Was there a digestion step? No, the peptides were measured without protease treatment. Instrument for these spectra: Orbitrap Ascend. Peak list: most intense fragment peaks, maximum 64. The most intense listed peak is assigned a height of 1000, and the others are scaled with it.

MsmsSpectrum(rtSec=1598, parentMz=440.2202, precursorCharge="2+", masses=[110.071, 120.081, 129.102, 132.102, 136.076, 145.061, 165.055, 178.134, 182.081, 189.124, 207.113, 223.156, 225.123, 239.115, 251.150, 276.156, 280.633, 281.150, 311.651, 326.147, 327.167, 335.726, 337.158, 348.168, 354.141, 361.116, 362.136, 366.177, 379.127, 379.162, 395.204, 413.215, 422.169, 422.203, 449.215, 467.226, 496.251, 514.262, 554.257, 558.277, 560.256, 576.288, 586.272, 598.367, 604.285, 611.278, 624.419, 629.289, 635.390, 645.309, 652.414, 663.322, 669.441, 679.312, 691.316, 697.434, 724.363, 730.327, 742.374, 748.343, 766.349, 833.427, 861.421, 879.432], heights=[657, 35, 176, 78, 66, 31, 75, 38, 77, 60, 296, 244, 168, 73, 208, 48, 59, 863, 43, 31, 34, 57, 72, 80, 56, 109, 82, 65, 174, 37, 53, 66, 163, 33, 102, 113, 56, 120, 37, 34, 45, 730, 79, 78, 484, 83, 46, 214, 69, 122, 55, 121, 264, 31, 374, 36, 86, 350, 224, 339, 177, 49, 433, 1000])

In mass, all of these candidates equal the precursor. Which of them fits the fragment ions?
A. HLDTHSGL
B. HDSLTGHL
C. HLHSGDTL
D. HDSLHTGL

A, HLDTHSGL.

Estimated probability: 0.99
Peaks accounted for: 879.432 is parent, 576.288 is a5, 110.071 is imm. H, 604.285 is b5, 691.316 is b6, 730.327 is b7-H2O, 748.343 is b7, 207.113 is y4 2+, 223.156 is a2, 742.374 is y7, 629.289 is y6, 251.150 is b2, 663.322 is a6, 514.262 is y5, 467.226 is b4, 449.215 is b4-H2O, 724.363 is y7-H2O, 611.278 is y6-H2O, 348.168 is b3-H2O, 586.272 is b5-H2O, 132.102 is y1, 239.115 is TH internal, 337.158 is b6-H2O 2+, 413.215 is y4, 366.177 is b3, 189.124 is y2, 496.251 is y5-H2O, 354.141 is DTH internal, 395.204 is y4-H2O, 276.156 is y3, 326.147 is THS internal, 145.061 is SG internal